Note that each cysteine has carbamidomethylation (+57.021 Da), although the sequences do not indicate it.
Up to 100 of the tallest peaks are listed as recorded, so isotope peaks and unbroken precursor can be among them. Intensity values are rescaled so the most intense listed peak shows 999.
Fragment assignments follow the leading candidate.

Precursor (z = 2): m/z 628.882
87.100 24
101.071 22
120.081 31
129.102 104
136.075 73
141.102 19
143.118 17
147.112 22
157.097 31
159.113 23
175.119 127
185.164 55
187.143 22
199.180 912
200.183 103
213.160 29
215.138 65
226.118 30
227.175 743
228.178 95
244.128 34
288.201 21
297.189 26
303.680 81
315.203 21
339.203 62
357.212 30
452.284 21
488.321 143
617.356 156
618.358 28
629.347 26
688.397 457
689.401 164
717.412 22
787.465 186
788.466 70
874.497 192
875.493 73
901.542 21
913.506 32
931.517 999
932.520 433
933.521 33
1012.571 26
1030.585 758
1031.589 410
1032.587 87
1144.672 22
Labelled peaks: 129.102 internal VG-CO | 157.097 internal VG | 175.119 y1 | 185.164 internal LV-CO | 199.180 a2 | 200.183 a2 M+1 | 213.160 internal LV | 226.118 internal VGS-H2O | 227.175 b2 | 228.178 b2 M+1 | 244.128 internal VGS | 288.201 y2 | 357.212 internal LVGS | 452.284 b5-H2O | 488.321 y4 | 617.356 y5 | 618.358 y5 M+1 | 688.397 y6 | 689.401 y6 M+1 | 787.465 y7 | 788.466 y7 M+1 | 874.497 y8 | 875.493 y8 M+1 | 913.506 y9-H2O | 931.517 y9 | 932.520 y9 M+1 | 933.521 y9 M+2 | 1012.571 y10-H2O | 1030.585 y10 | 1031.589 y10 M+1 | 1032.587 y10 M+2
Shortlist:
* LLVGSVAESLLR, 0.99
Modified residues: none
Chemical formula: C56H101N15O17
Calculated mass: 1255.7500 Da
Residues whose order the peaks leave open: S9-L10

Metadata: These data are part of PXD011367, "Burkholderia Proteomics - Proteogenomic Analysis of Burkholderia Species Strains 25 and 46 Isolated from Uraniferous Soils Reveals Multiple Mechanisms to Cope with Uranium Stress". Sample origin: Burkholderia sp. H5.7(2011). Proteolysis: trypsin. MS/MS acquired on Q Exactive.